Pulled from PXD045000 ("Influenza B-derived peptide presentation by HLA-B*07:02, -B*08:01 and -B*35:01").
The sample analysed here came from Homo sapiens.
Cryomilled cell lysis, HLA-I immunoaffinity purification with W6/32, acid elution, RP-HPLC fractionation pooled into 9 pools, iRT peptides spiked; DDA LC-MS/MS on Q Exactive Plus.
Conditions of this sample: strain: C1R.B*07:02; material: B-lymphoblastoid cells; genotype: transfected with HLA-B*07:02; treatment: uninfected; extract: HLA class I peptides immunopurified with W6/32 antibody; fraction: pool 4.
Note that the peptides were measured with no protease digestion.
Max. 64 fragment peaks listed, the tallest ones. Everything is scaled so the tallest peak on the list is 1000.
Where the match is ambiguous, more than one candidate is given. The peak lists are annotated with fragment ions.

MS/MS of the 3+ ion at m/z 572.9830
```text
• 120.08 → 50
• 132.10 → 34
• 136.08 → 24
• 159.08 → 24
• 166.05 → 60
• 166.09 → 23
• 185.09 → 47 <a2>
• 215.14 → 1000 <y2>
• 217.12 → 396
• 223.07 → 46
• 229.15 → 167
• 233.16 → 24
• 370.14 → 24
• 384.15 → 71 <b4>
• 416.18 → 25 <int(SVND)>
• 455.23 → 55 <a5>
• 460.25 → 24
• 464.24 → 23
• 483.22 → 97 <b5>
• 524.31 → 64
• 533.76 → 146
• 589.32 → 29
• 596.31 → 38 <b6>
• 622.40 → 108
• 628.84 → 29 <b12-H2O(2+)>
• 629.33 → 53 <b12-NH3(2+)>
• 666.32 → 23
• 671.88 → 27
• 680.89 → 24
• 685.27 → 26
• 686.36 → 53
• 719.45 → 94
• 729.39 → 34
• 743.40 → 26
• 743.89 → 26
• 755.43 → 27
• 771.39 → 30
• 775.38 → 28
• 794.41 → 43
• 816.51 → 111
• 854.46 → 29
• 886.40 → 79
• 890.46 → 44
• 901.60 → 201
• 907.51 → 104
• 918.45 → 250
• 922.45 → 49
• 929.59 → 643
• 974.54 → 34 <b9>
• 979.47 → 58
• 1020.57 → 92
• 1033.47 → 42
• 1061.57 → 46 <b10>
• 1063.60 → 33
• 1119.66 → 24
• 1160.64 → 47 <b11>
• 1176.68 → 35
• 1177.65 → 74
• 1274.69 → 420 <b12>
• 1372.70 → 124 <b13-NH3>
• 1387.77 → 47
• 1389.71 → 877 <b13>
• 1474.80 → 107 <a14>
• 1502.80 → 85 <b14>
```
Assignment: DPNGVIKHLSVNDLPV [0.99]
Modified residues: none; Monoisotopic mass: 1715.9206 Da; Mass error: +3.8 ppm; Explained intensity: 46%; Neutral mass: 1715.927 Da; Residues the ladder does not order: D1-G4, K7-L9, P15-V16